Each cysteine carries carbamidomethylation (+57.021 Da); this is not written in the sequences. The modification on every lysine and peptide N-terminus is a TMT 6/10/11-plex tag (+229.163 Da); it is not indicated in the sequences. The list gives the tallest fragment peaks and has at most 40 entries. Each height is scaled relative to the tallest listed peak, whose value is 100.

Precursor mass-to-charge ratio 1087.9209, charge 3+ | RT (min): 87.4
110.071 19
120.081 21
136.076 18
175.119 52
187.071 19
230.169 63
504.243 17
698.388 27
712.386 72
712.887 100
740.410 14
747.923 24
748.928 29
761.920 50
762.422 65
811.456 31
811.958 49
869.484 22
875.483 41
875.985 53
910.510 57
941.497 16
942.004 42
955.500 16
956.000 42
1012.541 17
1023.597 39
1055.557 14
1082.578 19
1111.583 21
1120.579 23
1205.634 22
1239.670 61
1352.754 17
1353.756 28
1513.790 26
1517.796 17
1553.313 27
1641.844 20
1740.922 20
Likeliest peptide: NCLLRPGSPAQVVQCISELGIFGVYVR
P(correct): 99%
Not ruled out: none in contention
Calculated mass: 3260.7365 Da
Mass error: +1.3 ppm
Explained intensity: 67%
Cleavages seen: 13 of 26
Observed mass: 3260.741 Da
Order not fixed by the main ion series: N1-C2, L3-G7, S8-Q11, G20-I21, F22-V26
Fragment ions: 120.081 imm F, 136.076 imm Y, 175.119 y(1), 230.169 whole tag, 504.243 b(2), 712.386 b(11)(2+), 712.887 b(11)(2+) iso1, 740.410 y(6), 761.920 b(12)(2+), 762.422 b(12)(2+) iso1, 811.456 b(13)(2+), 811.958 b(13)(2+) iso1, 869.484 b(5)-NH3, 875.483 b(14)(2+), 875.985 b(14)(2+) iso1, 910.510 y(8), 955.500 b(15)(2+), 1023.597 y(9), 1055.557 b(17)(2+), 1111.583 y(20)(2+), 1239.670 y(11), 1352.754 y(12)

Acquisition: Source species: Mus musculus. Proteolysis: trypsin. Fragmentation was carried out by HCD, with Orbitrap Exploris 240 as the instrument.